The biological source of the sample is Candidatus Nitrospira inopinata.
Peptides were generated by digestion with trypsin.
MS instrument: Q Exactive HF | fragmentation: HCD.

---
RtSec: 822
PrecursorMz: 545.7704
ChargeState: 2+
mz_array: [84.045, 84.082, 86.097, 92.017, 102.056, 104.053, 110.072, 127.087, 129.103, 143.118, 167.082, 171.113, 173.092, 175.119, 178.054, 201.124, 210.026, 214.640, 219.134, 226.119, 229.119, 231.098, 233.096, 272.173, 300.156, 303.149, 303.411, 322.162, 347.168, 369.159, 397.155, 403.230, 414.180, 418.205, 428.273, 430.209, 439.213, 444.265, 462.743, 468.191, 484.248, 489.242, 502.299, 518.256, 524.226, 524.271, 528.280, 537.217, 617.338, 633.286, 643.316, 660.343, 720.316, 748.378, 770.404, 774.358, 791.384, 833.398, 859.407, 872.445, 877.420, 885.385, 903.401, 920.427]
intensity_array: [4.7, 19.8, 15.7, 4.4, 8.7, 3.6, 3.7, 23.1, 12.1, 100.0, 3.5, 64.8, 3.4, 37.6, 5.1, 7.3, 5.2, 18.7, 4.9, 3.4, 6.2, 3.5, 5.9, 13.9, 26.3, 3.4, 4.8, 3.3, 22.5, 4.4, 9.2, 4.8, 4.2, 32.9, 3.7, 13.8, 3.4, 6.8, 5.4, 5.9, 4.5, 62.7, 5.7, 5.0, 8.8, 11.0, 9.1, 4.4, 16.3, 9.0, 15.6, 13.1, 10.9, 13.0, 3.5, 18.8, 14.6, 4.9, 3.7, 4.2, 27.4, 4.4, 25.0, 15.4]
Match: AVEMK[Carbamyl]AAGDR (confidence 0.90)
Modified residues: carbamylation on K5; Formula: C43H75N15O16S; Calculated mass: 1089.5237 Da; Precursor error: +2.3 ppm; Matched intensity: 58%; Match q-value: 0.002; Taxon: Candidatus Nitrospira; Neutral mass: 1089.526 Da
Marked peaks: 143.12 (a2), 171.11 (b2), 489.24 (y5), 175.12 (y1), 418.21 (y4), 300.16 (b3), 903.40 (y8-17), 347.17 (y3), 774.36 (y7-17), 643.32 (y6-17), 920.43 (y8), 791.38 (y7), 660.34 (y6), 102.06 (E immonium), 201.12 (int(VE-28)), 229.12 (int(VE)), 84.05 (E-18 immonium), 104.05 (M immonium), 303.15 (int(MK[Carbamyl])), 322.16 (y6-17^2+)